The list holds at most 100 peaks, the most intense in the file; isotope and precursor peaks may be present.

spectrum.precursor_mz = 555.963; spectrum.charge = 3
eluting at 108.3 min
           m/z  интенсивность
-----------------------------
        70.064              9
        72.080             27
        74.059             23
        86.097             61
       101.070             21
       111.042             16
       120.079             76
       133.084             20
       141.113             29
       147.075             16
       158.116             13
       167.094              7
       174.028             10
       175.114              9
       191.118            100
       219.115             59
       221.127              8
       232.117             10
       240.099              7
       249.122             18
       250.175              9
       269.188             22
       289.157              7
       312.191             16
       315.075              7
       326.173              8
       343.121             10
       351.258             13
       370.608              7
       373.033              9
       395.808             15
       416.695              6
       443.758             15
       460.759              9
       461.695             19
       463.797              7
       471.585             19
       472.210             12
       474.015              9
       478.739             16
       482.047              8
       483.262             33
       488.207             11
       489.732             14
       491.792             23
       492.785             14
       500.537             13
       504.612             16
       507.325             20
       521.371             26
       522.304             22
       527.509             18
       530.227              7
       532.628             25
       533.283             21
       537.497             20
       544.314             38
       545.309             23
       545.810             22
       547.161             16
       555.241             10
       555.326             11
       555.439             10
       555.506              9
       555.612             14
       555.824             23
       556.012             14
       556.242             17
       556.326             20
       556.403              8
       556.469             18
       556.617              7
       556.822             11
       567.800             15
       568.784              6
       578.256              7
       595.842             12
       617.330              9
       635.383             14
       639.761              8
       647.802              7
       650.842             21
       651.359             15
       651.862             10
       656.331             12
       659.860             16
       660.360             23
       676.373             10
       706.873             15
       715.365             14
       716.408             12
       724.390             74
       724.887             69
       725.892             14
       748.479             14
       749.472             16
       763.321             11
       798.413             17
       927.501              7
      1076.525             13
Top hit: AFEQTFGHLLSFLR [very strong]
Mods: none; Molecular formula: C79H116N20O20; Intensity explained: 37%; Cleavages seen: 7 of 13; Precursor neutral mass: 1664.867 Da; Order not shown by the fragments: A1-F2, F6-H8, S11-R14
Explained peaks:
  191.118 a2
  120.079 F immonium
  724.390 y12^2
  724.887 y12^2 isotope
  86.097 L/I immonium
  219.115 b2
  483.262 y12^3
  545.309 y9^2
  660.360 y11^2 isotope
  522.304 y4
  545.810 y9^2 isotope
  101.070 Q immonium
  659.860 y11^2
  651.359 y11-17^2
  748.479 y6
  635.383 y5
  595.842 y10^2
  651.862 y11-17^2 isotope

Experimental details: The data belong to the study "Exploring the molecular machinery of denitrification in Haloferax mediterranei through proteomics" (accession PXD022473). Organism: Haloferax mediterranei ATCC 33500. Recorded for this sample: strain: R-4 (ATCC 33500); material: membrane fraction (detergent micelles); genotype: wild type; treatment: anaerobic with 50 mM nitrate (denitrifying); time: 6 days anaerobic incubation; medium: 20% salt water with 0.5% yeast extract; extract: Triton X-100 solubilised membrane proteins; method: reversed-phase peptide LC, positive ESI QTOF, Auto MS/MS. Protease used: trypsin. MS2 fragmentation method: CID.